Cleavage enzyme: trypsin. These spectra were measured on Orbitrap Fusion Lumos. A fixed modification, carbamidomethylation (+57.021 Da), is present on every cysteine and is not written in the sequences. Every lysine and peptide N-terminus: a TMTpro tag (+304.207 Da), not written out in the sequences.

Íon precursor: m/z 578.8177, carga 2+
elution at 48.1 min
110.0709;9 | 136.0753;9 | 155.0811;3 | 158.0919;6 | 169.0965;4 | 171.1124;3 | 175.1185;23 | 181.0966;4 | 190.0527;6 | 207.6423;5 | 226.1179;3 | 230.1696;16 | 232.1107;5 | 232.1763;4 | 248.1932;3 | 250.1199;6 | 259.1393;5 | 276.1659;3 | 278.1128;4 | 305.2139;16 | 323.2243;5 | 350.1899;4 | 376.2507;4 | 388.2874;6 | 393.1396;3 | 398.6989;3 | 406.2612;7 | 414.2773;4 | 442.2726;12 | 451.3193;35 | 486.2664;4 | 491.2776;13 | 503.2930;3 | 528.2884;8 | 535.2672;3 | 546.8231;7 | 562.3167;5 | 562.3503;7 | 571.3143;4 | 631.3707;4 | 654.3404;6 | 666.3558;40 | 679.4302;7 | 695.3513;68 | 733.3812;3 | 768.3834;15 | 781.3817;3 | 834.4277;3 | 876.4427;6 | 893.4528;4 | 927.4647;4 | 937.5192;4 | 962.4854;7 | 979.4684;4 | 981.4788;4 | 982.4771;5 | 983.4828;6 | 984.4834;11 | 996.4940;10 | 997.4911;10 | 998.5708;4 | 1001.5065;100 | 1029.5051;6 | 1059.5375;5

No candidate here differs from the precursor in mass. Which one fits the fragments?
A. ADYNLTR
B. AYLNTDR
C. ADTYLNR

It's A: ADYNLTR. Matched b and y ions by option: 9 for A, 3 for B and 5 for C.

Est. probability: 0.99
What each peak is: [(175.1185, "y1"), (276.1659, "y2"), (503.2930, "y4"), (666.3558, "y5"), (781.3817, "y6"), (376.2507, "b1"), (491.2776, "b2"), (654.3404, "b3"), (768.3834, "b4"), (158.0919, "y1-NH3"), (259.1393, "y2-NH3"), (486.2664, "y4-NH3"), (393.1396, "int. DYN"), (136.0753, "imm(Y)"), (305.2139, "whole tag")]